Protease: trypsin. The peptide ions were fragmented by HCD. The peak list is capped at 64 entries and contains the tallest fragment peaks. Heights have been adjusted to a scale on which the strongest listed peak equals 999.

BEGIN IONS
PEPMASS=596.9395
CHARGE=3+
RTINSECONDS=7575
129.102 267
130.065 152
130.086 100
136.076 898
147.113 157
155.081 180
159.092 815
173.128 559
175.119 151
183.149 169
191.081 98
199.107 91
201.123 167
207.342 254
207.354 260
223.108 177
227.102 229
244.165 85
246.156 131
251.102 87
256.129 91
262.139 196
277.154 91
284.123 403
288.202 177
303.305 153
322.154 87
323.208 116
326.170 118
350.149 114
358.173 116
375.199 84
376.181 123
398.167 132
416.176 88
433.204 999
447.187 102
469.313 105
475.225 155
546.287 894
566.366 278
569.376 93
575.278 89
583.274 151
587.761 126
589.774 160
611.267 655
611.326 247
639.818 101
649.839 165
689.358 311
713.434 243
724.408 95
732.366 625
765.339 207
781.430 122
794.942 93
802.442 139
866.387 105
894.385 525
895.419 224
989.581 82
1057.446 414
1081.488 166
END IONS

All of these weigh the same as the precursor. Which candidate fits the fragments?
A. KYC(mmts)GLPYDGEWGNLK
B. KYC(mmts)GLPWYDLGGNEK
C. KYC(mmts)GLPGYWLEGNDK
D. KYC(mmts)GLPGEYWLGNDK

Option D: KYC(mmts)GLPGEYWLGNDK. b and y ions matched in the spectrum: 4 for A, 8 for B, 8 for C and 12 for D.

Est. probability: 0.99
Annotation:
y1-18 129.102
y1-17 130.086
Y immonium 136.076
y1 147.113
internal PG 155.081
W immonium 159.092
y2 262.139
internal PGE 284.123
internal YW-28 322.154
internal YW 350.149
y3-18 358.173
y3 376.181
y4-17 416.176
y4 433.204
internal PGEY 447.187
y5 546.287
a5 583.274
y10(2+) 589.774
b5 611.267
y6 732.366
b7 765.339
a8 866.387
b8 894.385
b9 1057.446
y9 1081.488